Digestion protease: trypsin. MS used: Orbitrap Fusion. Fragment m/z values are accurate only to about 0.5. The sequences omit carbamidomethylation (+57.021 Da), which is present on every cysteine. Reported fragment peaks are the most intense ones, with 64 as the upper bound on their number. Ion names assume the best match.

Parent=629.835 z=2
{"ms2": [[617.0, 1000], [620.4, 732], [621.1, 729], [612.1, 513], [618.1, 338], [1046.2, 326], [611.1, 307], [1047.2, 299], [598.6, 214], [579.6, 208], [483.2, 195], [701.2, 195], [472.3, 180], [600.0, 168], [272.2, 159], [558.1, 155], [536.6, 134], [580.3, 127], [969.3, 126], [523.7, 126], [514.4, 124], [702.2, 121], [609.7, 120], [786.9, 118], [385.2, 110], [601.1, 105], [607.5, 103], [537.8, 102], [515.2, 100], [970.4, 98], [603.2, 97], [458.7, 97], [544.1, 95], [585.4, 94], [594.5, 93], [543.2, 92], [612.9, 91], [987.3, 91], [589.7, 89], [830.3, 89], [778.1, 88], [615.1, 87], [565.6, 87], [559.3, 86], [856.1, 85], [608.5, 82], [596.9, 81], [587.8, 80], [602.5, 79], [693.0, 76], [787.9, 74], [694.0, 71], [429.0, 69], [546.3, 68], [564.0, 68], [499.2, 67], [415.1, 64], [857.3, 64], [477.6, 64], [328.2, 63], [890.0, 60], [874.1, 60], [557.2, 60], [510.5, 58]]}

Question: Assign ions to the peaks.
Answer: 272.2 y2+; 385.2 y3+; 472.3 y4+; 543.2 y5+; 600.0 y6+; 701.2 y7+; 830.3 y8+; 1046.2 y10+; 523.7 y10++; 328.2 b3+; 429.0 b4+; 558.1 b5+; 874.1 b9+; 987.3 b10+; 969.3 b10-H2O+; 620.4 precursor-H2O++; 970.4 b10-H2O+ iso1

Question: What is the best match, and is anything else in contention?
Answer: IVDTETGASLPR
Confidence: high
Could also be: none found

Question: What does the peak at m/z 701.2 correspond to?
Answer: At m/z 701.2 the ion is y7+, which denotes the last 7 residues (TGASLPR), charge 1+.

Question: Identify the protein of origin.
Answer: 4-coumarate--CoA ligase (KP509_15G048400, A0A8T2T7G8), residues 394 to 405.

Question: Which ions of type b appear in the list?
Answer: b3, b4, b5, b9 and b10.